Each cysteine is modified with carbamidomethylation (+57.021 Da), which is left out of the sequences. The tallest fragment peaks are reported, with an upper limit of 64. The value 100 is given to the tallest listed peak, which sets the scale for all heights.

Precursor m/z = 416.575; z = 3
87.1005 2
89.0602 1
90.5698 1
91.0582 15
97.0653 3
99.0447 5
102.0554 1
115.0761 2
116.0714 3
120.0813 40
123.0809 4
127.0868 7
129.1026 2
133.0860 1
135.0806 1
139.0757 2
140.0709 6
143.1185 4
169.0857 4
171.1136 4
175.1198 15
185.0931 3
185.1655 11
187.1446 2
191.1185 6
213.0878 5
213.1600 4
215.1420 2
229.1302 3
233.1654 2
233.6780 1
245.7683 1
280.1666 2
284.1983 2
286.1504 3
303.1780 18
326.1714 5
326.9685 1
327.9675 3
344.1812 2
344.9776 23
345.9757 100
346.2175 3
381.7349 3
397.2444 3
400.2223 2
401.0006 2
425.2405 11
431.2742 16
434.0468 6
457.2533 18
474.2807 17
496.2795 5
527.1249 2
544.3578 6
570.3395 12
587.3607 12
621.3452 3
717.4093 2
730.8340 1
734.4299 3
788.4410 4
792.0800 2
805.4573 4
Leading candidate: ETLVAFLK(+43.01)QR, probability 90%
Monoisotopic mass: 1246.7034 Da | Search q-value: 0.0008
Fragment matches: y1 (175.1198), y2 (303.1780), y3 (474.2807), y4 (587.3607), y5 (734.4299), y6 (805.4573), b3 (344.1812), y2-NH3 (286.1504), y3-NH3 (457.2533), y3-NH3(2+) (229.1302), y4-NH3 (570.3395), y5-NH3 (717.4093), y6-NH3 (788.4410), b2-H2O (213.0878), b3-H2O (326.1714), b4-H2O (425.2405), b5-H2O (496.2795), a1 (102.0554), LVA internal (284.1983), immonium F (120.0813)

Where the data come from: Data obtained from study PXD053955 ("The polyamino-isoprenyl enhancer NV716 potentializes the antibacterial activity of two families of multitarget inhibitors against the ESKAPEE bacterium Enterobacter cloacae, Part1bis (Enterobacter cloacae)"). Sample origin: Enterobacter cloacae. Sample conditions: strain: ATCC 23355; material: cell lysate; extract: streptavidin enrichment of click-labelled proteins. Digestion of the proteins employed trypsin. Acquired on Q Exactive Plus. Processing: isotope clusters collapsed and converted to charge 1; other peaks left as measured.